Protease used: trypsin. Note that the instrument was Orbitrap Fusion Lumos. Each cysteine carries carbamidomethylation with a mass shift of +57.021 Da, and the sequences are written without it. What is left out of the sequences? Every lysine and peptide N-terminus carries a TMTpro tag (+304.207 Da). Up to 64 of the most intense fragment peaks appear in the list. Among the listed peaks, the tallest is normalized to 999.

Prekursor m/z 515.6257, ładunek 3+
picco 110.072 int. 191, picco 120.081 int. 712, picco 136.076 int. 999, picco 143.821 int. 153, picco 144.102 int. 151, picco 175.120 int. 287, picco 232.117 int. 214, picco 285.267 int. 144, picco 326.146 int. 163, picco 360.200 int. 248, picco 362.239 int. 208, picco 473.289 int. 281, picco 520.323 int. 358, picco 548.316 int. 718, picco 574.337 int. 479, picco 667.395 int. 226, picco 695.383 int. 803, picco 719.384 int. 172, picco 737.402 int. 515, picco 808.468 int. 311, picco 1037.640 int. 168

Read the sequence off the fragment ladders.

In neutral form, the 3+ precursor at m/z 515.6257 has a mass of 1543.855 Da.

y series, read from the C-terminus, starting from water plus a proton (19.018):
y1 175.120: +156.102 = R
y3 360.200: +185.080 = a gap that fits A + N, or G + Q (order open)
y4 473.289: +113.089 = L/I
y5 574.337: +101.048 = T
y6 737.402: +163.065 = Y
Spacing between the final y ion and MH+: 807.46 = an unassigned stretch

b ladder (N-terminus first), start = proton (1.007):
b1 362.239: +361.232 = G with the terminal +304.21
b2 548.316: +186.077 = W
b3 695.383: +147.067 = F
b4 808.468: +113.085 = L/I

Putting the steps together: GWFLYTL[185.080 Da]R. This is not a full sequence. Leu and Ile weigh the same, so both are written L.

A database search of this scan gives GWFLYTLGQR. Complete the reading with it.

The gap of 185.080 is GQ, calculated 185.080.
The whole peptide comes to 1543.847 Da, against 1543.855 measured.

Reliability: very high
Ions assigned: {"120.08": "F immonium", "136.08": "Y immonium", "175.12": "y1", "360.20": "y3", "362.24": "b1", "473.29": "y4", "520.32": "a2", "548.32": "b2", "574.34": "y5", "667.40": "a3", "695.38": "b3", "719.38": "y6-H2O", "737.40": "y6", "808.47": "b4"}